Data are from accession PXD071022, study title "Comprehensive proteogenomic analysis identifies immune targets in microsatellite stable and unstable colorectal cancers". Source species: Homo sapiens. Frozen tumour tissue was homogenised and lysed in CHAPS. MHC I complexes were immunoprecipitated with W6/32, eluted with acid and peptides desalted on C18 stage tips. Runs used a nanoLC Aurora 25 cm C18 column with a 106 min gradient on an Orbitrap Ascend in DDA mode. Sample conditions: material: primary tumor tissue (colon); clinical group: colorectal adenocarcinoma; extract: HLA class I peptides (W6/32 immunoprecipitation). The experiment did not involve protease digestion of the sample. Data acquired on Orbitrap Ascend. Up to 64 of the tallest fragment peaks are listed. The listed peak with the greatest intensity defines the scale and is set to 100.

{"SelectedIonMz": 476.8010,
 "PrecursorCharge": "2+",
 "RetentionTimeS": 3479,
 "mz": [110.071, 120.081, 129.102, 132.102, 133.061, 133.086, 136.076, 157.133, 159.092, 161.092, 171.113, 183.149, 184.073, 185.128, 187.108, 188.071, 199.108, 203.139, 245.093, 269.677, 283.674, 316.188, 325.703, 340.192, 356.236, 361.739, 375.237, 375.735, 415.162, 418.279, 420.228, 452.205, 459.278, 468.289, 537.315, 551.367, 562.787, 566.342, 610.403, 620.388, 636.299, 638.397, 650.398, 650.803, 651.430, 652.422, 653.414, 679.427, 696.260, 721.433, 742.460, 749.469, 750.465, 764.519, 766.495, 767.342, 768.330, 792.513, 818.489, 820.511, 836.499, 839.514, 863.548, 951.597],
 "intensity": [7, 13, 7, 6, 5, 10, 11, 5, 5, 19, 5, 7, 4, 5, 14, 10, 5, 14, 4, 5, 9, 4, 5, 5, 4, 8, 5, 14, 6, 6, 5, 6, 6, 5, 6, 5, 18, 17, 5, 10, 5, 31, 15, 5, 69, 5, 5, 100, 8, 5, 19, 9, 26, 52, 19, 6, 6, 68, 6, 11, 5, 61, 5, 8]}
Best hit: LPARQLLAA (probable)
Elemental formula: C43H77N13O11
Mass error: +0.9 ppm
Share of listed intensity explained: 50%
Bond coverage: 6 of 8
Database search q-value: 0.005
Observed mass: 951.587 Da
Peak assignments: 161.092 -> y2; 183.149 -> a2; 283.674 -> b5++; 468.289 -> prec-NH3++; 566.342 -> b5; 651.430 -> a6; 679.427 -> b6; 742.460 -> y7; 764.519 -> a7; 792.513 -> b7; 839.514 -> y8; 863.548 -> b8